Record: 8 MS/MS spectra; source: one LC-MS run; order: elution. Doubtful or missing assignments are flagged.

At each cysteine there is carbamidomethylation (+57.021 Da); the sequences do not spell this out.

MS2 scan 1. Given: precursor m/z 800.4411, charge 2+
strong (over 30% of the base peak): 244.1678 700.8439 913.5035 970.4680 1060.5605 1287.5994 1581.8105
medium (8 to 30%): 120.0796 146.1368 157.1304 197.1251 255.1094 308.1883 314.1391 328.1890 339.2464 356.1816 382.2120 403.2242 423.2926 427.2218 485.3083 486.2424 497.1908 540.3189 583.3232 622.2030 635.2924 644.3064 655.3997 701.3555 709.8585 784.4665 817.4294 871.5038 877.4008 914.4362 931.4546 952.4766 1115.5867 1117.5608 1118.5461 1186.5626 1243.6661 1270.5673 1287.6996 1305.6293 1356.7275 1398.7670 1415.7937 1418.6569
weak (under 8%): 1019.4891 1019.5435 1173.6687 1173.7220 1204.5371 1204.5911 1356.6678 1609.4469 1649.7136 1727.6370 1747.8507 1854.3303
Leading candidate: AIQNLFEEGIQLPK
Confidence in the match: high
Next best: none close
Mods: none
Theoretical neutral mass: 1598.8668 Da
Backbone bonds with an ion: 8 of 13
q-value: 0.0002
Measured neutral mass: 1598.868 Da
Fragment assignments:
ion	m/z
imm. F	120.0796
a_2	157.1304
y_2	244.1678
b_4	427.2218
y_4	485.3083
b_5	540.3189
y_7	784.4665
y_8	913.5035
y_9	1060.5605
b_10	1115.5867
y_10	1173.6687
b_11	1243.6661
y_11	1287.6996
b_12	1356.7275

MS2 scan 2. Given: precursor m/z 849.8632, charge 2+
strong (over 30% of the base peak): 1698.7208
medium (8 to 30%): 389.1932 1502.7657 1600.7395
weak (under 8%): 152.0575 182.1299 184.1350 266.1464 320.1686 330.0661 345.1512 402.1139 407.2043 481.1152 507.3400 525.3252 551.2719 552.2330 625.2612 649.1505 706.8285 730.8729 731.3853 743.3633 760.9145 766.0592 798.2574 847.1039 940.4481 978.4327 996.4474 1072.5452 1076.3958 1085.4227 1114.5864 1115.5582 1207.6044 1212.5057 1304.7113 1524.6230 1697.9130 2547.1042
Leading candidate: RYS(ph)PPYYS(ph)PPRR
Confidence in the match: medium
Next best: RYSPPYY(ph)S(ph)PPRR - very low; RYSPPY(ph)YS(ph)PPRR - very low
The doubt is over which residue is modified.
Measured neutral mass: 1697.712 Da
Fragment assignments for the leading candidate:
ion	m/z
b_2	320.1686
b_3-H3PO4	389.1932
y_4	525.3252
y_9-H3PO4	1114.5864
b_11	1524.6230
prec	1698.7208

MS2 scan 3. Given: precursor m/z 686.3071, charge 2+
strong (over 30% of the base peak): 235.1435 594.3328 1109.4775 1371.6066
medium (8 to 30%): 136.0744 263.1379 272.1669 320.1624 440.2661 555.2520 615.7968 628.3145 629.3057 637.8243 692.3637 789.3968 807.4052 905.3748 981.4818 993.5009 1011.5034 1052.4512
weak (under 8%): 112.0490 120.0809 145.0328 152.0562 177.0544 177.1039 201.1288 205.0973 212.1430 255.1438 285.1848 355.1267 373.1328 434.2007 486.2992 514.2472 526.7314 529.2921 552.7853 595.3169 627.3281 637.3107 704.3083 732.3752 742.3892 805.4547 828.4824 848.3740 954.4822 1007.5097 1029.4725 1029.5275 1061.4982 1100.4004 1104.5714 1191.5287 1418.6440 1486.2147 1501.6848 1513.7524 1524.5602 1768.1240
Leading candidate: YVGFGSS(ph)PGPAPR
Confidence in the match: medium
Next best: YVGFGS(ph)SPGPAPR - very low
The doubt is over which residue is modified.
Measured neutral mass: 1370.600 Da
Fragment assignments for the leading candidate:
ion	m/z
imm. F	120.0809
imm. Y	136.0744
internal GF-CO	177.1039
internal GF	205.0973
a_2	235.1435
y_2-NH3	255.1438
b_2	263.1379
y_2	272.1669
b_3	320.1624
y_4	440.2661
y_10^2+	526.7314
y_11^2+	555.2520
y_6	594.3328
prec-H3PO4^2+	637.3107
y_9-H3PO4	807.4052
y_8	848.3740
y_9	905.3748
y_10-H3PO4	954.4822
y_11-H3PO4	1011.5034
y_10	1052.4512
y_11	1109.4775
y_12-NH3	1191.5287
prec	1371.6066

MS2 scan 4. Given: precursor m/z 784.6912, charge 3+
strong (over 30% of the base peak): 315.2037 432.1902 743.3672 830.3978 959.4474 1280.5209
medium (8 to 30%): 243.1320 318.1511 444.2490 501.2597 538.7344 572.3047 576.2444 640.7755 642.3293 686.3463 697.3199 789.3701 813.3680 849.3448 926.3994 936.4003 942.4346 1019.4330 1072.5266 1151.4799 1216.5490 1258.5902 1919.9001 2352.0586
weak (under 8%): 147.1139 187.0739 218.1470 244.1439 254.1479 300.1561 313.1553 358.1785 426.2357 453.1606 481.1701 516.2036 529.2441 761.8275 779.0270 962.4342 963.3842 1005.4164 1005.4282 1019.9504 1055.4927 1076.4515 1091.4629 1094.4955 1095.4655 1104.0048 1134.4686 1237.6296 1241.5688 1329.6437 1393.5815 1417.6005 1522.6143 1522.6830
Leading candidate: (ac)-SLVSGARDMGFDDNNNNKNNK
Confidence in the match: fairly high
Next best: none close
Mods: acetylation on the N-terminus
Theoretical neutral mass: 2351.0560 Da
Backbone bonds with an ion: 5 of 20
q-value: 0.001
Organism: Arabidopsis thaliana
Measured neutral mass: 2351.052 Da
Fragment assignments:
ion	m/z
y_1	147.1139
b_2	243.1320
y_3-NH3	358.1785
y_9-NH3^2+	529.2441
b_13^2+	697.3199
prec-NH3^3+	779.0270
b_9-NH3	942.4346
b_9	959.4474
y_17^2+	962.4342
y_19^2+	1055.4927
b_20-H2O^2+	1094.4955
b_13	1393.5815

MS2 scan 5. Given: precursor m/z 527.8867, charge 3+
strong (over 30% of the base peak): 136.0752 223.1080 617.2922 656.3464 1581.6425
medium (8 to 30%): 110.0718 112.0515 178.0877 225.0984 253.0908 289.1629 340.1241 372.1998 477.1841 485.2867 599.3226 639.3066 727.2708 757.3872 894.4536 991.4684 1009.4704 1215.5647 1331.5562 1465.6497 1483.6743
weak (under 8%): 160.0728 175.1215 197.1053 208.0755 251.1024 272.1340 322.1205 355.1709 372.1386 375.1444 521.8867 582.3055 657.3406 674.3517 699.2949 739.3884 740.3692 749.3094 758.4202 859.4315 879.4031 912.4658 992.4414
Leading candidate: SYSHDHTGNLT(ph)NR
Confidence in the match: high
Next best: none close
Mods: phosphorylation on T11
Theoretical neutral mass: 1580.6369 Da
Backbone bonds with an ion: 5 of 12
Measured neutral mass: 1580.638 Da
Fragment assignments:
ion	m/z
imm. H	110.0718
imm. Y	136.0752
y_1	175.1215
internal SH-CO	197.1053
a_2	223.1080
internal SH	225.0984
b_2	251.1024
y_2-NH3	272.1340
y_2	289.1629
internal SHD	340.1241
y_3-H3PO4	372.1998
internal SHDH	477.1841
y_4-H3PO4	485.2867
prec-H2O^3+	521.8867
y_5-H3PO4	599.3226
y_11-H3PO4^2+	617.2922
y_6-H3PO4	656.3464
b_6	727.2708
y_7-H3PO4	757.3872
y_8-H3PO4	894.4536
y_8	992.4414
y_9-H3PO4	1009.4704
y_11	1331.5562
prec	1581.6425

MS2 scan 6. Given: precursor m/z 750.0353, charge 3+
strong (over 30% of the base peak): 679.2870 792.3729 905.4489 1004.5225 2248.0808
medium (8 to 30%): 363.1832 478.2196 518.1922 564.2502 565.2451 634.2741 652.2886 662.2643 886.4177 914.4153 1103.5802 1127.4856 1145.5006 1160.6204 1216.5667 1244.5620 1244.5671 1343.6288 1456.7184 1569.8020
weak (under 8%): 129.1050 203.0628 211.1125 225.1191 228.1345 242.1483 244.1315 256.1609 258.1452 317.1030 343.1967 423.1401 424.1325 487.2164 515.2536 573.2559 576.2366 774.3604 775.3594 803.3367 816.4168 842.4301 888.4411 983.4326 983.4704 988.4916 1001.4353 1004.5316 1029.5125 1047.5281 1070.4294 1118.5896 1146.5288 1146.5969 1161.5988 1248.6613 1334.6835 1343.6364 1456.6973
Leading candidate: LQTHS(ph)GPLSSGVVLINSDSEK
Confidence in the match: fairly high
Next best: none close
Mods: phosphorylation on S5
Theoretical neutral mass: 2247.0784 Da
Backbone bonds with an ion: 13 of 20
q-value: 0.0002
Measured neutral mass: 2247.084 Da
Fragment assignments:
ion	m/z
b_2-NH3	225.1191
internal IN	228.1345
b_2	242.1483
y_2-H2O	258.1452
b_3	343.1967
y_3	363.1832
y_4	478.2196
b_11-H2O^2+	564.2502
y_5	565.2451
b_11^2+	573.2559
y_6-NH3	662.2643
y_6	679.2870
y_7-H2O	774.3604
y_7-NH3	775.3594
y_7	792.3729
b_16^2+	842.4301
a_8	886.4177
y_8-NH3	888.4411
y_8	905.4489
b_8	914.4153
b_9-H2O	983.4326
b_9	1001.4353
y_9	1004.5225
b_11-H3PO4	1047.5281
y_10	1103.5802
b_11-H2O	1127.4856
b_11	1145.5006
b_12-H3PO4	1146.5969
y_11	1160.6204
a_12	1216.5667
b_12	1244.5671
y_13	1334.6835
b_13	1343.6364
b_14	1456.7184
b_15	1569.8020
prec	2248.0808

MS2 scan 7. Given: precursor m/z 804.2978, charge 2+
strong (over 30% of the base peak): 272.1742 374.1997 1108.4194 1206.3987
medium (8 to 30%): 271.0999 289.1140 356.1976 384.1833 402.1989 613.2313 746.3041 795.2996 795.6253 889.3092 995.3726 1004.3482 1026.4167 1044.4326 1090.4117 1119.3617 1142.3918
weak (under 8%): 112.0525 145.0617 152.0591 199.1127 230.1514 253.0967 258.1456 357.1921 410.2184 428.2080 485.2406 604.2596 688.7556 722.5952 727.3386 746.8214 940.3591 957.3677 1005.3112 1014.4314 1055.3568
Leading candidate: GSSGISDDM(ox)ESSS(ph)PR
Confidence in the match: fairly high
Next best: none close
Mods: oxidation on M9 and phosphorylation on S13
Theoretical neutral mass: 1606.5818 Da
Backbone bonds with an ion: 9 of 14
Measured neutral mass: 1606.581 Da
Fragment assignments:
ion	m/z
b_2	145.0617
internal SGI	258.1456
b_4-H2O	271.0999
y_2	272.1742
b_4	289.1140
b_5-H2O	384.1833
b_5	402.1989
b_7	604.2596
y_5	613.2313
y_12^2+	688.7556
prec-H2O^2+	795.2996
y_7	889.3092
b_10	995.3726
y_8	1004.3482
y_10-H3PO4	1108.4194
y_9	1119.3617
y_10	1206.3987

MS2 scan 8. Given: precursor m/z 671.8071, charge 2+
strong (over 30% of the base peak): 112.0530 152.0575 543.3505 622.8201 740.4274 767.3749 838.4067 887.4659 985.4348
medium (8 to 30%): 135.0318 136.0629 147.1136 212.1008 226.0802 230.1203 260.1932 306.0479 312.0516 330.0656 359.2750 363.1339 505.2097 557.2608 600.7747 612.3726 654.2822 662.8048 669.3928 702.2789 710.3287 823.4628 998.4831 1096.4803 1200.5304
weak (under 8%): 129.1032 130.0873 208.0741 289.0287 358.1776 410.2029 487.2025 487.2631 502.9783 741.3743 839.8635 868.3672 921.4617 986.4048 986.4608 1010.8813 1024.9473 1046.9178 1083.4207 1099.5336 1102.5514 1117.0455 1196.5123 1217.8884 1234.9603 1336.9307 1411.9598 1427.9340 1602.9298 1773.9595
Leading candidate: AASQM(ox)AGS(ph)PSVLK
Confidence in the match: high
Next best: none close
Mods: oxidation on M5 and phosphorylation on S8
Theoretical neutral mass: 1341.6000 Da
Backbone bonds with an ion: 8 of 12
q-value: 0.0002
Measured neutral mass: 1341.600 Da
Fragment assignments:
ion	m/z
y_1-H2O	129.1032
y_1-NH3	130.0873
y_1	147.1136
b_3-H2O	212.1008
y_2	260.1932
b_4	358.1776
internal SQM(ox)	363.1339
b_5-H2O	487.2025
b_5	505.2097
y_5	543.3505
y_10^2+	557.2608
y_11^2+	600.7747
y_6-H3PO4	612.3726
prec-H3PO4^2+	622.8201
prec-H2O^2+	662.8048
y_7-H3PO4	669.3928
b_8-H3PO4	702.2789
y_8-H3PO4	740.4274
y_7	767.3749
y_8	838.4067
y_9-H3PO4	887.4659
y_9	985.4348
b_11	1083.4207
y_10-NH3	1096.4803
y_11-H3PO4	1102.5514
b_12	1196.5123
y_11	1200.5304

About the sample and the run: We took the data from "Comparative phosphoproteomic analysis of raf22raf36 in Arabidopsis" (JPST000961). This one is from Arabidopsis thaliana. The digestion used trypsin. These spectra were measured on TripleTOF 5600.